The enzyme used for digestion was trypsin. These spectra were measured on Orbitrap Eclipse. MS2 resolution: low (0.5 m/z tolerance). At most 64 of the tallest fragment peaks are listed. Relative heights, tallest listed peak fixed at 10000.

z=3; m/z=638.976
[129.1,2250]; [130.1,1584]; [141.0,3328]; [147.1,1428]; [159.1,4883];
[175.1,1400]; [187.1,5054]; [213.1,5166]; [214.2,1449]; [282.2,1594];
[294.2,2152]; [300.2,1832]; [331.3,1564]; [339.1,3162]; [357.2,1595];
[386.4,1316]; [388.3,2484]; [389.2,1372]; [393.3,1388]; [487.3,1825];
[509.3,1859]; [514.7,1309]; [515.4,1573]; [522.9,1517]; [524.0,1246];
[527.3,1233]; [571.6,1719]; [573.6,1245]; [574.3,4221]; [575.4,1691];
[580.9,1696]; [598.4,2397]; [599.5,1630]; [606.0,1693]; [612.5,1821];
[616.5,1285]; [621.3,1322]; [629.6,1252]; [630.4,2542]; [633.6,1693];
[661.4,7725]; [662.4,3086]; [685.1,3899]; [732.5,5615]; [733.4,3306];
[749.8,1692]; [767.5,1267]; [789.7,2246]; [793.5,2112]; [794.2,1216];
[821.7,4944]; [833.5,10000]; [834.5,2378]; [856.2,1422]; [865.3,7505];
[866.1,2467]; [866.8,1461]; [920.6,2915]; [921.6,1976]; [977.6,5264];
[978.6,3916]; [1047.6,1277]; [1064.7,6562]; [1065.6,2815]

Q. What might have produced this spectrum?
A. GESGSEGSLSEKM(+15.99)NIVFK (prob. 99%)

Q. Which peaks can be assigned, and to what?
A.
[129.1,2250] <y_1-H2O+>; [130.1,1584] <unassigned>; [141.0,3328] <unassigned>; [147.1,1428] <y_1+>; [159.1,4883] <a_2+>;
[175.1,1400] <unassigned>; [187.1,5054] <b_2+>; [213.1,5166] <unassigned>; [214.2,1449] <unassigned>; [282.2,1594] <unassigned>;
[294.2,2152] <y_2+>; [300.2,1832] <unassigned>; [331.3,1564] <b_4+>; [339.1,3162] <unassigned>; [357.2,1595] <unassigned>;
[386.4,1316] <unassigned>; [388.3,2484] <unassigned>; [389.2,1372] <unassigned>; [393.3,1388] <y_3+>; [487.3,1825] <unassigned>;
[509.3,1859] <unassigned>; [514.7,1309] <unassigned>; [515.4,1573] <unassigned>; [522.9,1517] <unassigned>; [524.0,1246] <unassigned>;
[527.3,1233] <unassigned>; [571.6,1719] <unassigned>; [573.6,1245] <unassigned>; [574.3,4221] <unassigned>; [575.4,1691] <unassigned>;
[580.9,1696] <unassigned>; [598.4,2397] <unassigned>; [599.5,1630] <unassigned>; [606.0,1693] <unassigned>; [612.5,1821] <unassigned>;
[616.5,1285] <unassigned>; [621.3,1322] <unassigned>; [629.6,1252] <unassigned>; [630.4,2542] <unassigned>; [633.6,1693] <unassigned>;
[661.4,7725] <unassigned>; [662.4,3086] <unassigned>; [685.1,3899] <y_12++>; [732.5,5615] <unassigned>; [733.4,3306] <unassigned>;
[749.8,1692] <y_13++>; [767.5,1267] <y_6+>; [789.7,2246] <unassigned>; [793.5,2112] <unassigned>; [794.2,1216] <unassigned>;
[821.7,4944] <y_15++>; [833.5,10000] <unassigned>; [834.5,2378] <unassigned>; [856.2,1422] <unassigned>; [865.3,7505] <y_16++>;
[866.1,2467] <unassigned>; [866.8,1461] <unassigned>; [920.6,2915] <unassigned>; [921.6,1976] <unassigned>; [977.6,5264] <unassigned>;
[978.6,3916] <unassigned>; [1047.6,1277] <unassigned>; [1064.7,6562] <unassigned>; [1065.6,2815] <unassigned>

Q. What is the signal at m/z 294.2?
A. At m/z 294.2: y_2+, corresponding to the last 2 residues (FK), charge 1+.

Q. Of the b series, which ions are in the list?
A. b2 and b4.